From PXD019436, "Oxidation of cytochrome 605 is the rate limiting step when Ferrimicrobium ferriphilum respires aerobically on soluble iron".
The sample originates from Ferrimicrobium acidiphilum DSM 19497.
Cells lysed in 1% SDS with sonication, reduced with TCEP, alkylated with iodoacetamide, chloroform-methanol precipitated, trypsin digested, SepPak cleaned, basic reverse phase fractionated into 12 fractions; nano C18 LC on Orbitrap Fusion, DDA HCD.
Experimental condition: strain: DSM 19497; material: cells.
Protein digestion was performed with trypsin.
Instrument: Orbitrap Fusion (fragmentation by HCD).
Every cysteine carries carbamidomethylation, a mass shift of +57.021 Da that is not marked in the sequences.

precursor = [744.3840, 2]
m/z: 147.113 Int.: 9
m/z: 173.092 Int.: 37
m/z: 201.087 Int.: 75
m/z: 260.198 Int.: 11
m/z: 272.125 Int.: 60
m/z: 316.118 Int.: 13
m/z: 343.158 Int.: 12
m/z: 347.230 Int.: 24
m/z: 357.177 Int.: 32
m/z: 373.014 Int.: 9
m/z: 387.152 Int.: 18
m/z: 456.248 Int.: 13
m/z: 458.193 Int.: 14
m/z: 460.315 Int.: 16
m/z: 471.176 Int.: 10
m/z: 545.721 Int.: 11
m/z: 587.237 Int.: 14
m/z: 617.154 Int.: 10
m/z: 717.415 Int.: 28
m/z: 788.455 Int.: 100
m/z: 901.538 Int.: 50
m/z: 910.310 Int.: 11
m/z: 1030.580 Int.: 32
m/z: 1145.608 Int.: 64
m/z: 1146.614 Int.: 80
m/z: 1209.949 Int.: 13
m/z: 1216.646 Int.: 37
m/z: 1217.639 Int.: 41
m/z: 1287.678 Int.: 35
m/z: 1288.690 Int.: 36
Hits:
- AEAAN[Deamidated]EIAQEISLK: high, 99%
PTMs: deamidation on N5
Molecular formula: C63H106N16O25
Calculated mass: 1486.7515 Da
Error: +1.3 ppm
Matched intensity: 88%
Bond coverage: 11 of 13
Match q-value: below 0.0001
Protein match: Uncharacterized protein (FEAC_02540, A0A0D8FYU5)
Location: 248-261
Species: Ferrimicrobium acidiphilum
Neutral mass: 1486.753 Da
Explained peaks: 147.11 -> y1+; 260.20 -> y2+; 347.23 -> y3+; 460.32 -> y4+; 717.42 -> y6+; 788.46 -> y7+; 901.54 -> y8+; 1030.58 -> y9+; 1145.61 -> y10+; 1216.65 -> y11+; 1287.68 -> y12+; 201.09 -> b2+; 272.13 -> b3+; 343.16 -> b4+; 458.19 -> b5+; 587.24 -> b6+; 173.09 -> a2+; 316.12 -> int(AN[Deamidated]E); 387.15 -> int(EAAN[Deamidated]); 1146.61 -> y10+ M+1; 1217.64 -> y11+ M+1; 1288.69 -> y12+ M+1